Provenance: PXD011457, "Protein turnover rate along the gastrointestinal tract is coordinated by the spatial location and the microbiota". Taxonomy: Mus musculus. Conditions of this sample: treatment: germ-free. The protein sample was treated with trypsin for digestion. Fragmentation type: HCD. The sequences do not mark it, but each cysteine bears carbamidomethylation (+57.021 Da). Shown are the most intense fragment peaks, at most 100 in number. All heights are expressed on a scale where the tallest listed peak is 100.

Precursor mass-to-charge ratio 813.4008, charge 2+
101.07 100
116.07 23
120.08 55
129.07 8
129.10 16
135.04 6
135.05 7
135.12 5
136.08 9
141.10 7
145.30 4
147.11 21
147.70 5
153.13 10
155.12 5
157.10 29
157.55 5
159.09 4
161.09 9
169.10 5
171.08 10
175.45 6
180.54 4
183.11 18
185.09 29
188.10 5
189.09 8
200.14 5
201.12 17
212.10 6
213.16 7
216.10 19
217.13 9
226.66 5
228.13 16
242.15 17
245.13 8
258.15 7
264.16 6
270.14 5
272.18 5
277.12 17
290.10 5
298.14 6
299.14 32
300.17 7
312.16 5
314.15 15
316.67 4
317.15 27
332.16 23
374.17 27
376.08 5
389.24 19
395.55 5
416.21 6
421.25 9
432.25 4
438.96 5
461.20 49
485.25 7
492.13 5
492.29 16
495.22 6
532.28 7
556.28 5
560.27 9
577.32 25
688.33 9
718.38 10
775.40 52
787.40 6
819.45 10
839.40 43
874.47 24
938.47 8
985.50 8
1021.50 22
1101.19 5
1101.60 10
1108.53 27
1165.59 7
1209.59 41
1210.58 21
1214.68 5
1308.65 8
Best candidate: SPFEVQVGPEAGM[Oxidation]QK[Label:13C(6)]
Confidence: 95%
Molecular formula: C64[13C]6H110N18O24S
Calculated mass: 1624.7862 Da
Precursor mass error: +0.5 ppm
Share of listed intensity explained: 47%
Bonds covered: 9 of 14
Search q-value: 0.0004
Species: Mus musculus
Residues whose order the peaks leave open: S1-P2, G8-E10, G12-Q14
Assigned peaks: 101.07 Imm-Q, 120.08 Imm-F, 135.12 y1-H2O, 153.13 y1, 157.10 a2, 185.09 b2, 264.16 y2-NH3, 298.14 internal PEA, 314.15 b3-H2O, 332.16 b3, 374.17 internal PFE, 421.25 y4-CH4SO, 461.20 b4, 485.25 y4, 492.29 y5-CH4SO, 532.28 a5, 556.28 y5, 560.27 b5, 688.33 b6, 718.38 y7-CH4SO, 775.40 y8-CH4SO, 787.40 b7, 839.40 y8, 874.47 y9-CH4SO, 938.47 y9, 1101.60 y11-CH4SO, 1165.59 y11
Likely also present: TSQVTSSDLESTLEK, 2+, precursor 812.90. Ions: 147.11 y1, 189.09 b2, 317.15 b3, 389.24 y3, 416.21 b4, 577.32 y5, 819.45 y7, 1021.50 y9, 1108.53 y10, 1308.65 y12